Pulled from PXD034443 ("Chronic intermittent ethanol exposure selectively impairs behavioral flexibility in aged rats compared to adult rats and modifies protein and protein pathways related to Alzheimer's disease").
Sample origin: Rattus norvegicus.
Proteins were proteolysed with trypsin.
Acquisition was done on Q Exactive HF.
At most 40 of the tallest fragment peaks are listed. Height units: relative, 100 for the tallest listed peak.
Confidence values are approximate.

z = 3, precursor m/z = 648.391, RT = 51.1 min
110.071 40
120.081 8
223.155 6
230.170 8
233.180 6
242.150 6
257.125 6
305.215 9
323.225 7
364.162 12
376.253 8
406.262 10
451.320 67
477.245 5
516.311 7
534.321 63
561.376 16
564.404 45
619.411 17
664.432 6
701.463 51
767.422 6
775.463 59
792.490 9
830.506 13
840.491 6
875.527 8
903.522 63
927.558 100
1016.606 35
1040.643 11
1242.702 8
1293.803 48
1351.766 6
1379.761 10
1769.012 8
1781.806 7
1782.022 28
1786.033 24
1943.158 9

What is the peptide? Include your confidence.
(tmtpro)-TQIQQLPEHIK(tmtpro), 99%

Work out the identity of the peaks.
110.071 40 Imm-H
120.081 8 n/a
223.155 6 n/a
230.170 8 n/a
233.180 6 n/a
242.150 6 internal-QI
257.125 6 internal-QQ
305.215 9 whole tag
323.225 7 n/a
364.162 12 internal-PEH
376.253 8 n/a
406.262 10 b1
451.320 67 y1
477.245 5 internal-LPEH
516.311 7 b2-H2O
534.321 63 b2
561.376 16 n/a
564.404 45 y2
619.411 17 a3
664.432 6 n/a
701.463 51 y3
767.422 6 n/a
775.463 59 b4
792.490 9 n/a
830.506 13 y4
840.491 6 n/a
875.527 8 a5
903.522 63 b5
927.558 100 y5
1016.606 35 b6
1040.643 11 y6
1242.702 8 b8
1293.803 48 n/a
1351.766 6 a9
1379.761 10 b9
1769.012 8 n/a
1781.806 7 n/a
1782.022 28 n/a
1786.033 24 n/a
1943.158 9 parent

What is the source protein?
Small ribosomal subunit protein uS10m (Mrps10, Q7TQ82), residues 129 to 139; it is shared, with other genes numbering 1.

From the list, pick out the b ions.
b1, b2, b4, b5, b6, b8 and b9.

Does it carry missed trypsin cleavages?
No missed cleavages.

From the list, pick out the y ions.
y1, y2, y3, y4, y5 and y6.